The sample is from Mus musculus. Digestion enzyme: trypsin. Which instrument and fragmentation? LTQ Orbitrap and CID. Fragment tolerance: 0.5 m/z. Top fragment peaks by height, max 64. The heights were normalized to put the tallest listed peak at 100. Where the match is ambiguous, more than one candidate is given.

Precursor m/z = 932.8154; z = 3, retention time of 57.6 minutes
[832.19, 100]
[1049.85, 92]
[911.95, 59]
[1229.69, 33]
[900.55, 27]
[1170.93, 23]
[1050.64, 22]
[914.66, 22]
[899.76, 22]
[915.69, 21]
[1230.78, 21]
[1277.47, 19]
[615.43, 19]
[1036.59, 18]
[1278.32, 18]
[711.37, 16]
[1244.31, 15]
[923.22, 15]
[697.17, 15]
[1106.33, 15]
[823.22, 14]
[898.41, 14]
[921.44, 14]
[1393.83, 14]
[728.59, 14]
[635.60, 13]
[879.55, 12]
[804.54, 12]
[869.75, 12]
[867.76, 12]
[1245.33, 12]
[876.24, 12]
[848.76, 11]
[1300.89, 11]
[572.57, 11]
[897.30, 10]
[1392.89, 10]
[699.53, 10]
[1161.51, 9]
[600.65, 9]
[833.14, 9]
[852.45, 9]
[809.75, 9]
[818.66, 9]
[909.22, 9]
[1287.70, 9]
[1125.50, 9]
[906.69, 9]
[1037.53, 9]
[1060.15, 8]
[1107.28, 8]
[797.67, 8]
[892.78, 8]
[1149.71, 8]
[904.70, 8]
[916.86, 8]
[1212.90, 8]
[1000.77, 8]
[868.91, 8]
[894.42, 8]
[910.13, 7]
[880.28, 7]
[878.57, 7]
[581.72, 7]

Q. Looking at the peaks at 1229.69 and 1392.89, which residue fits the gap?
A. The difference is 163.20, which corresponds to tyrosine (Y), residue mass 163.06.

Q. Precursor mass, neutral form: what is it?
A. Mass (neutral) 2795.424 Da, computed as (m/z − 1.00728) × 3.

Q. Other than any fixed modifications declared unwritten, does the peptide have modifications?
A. Yes, report oxidation on M4.

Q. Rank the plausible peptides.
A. VPLM(+15.99)ELPTYTGSVYPTVKPYHYPK 99%

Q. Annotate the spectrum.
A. 804.54 -> y6, 1229.69 -> y10, 1392.89 -> y11, 818.66 -> y14^2+, 1049.85 -> y18^2+, 1106.33 -> y19^2+, 1170.93 -> y20^2+, 1244.31 -> y21^2+, 1300.89 -> y22^2+, 699.53 -> b6, 897.30 -> b8, 1161.51 -> b10, 1277.47 -> b22^2+, 879.55 -> b8-18, 1230.78 -> y10 M+1

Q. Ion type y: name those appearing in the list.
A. y6, y10, y11, y14, y18, y19, y20, y21 and y22.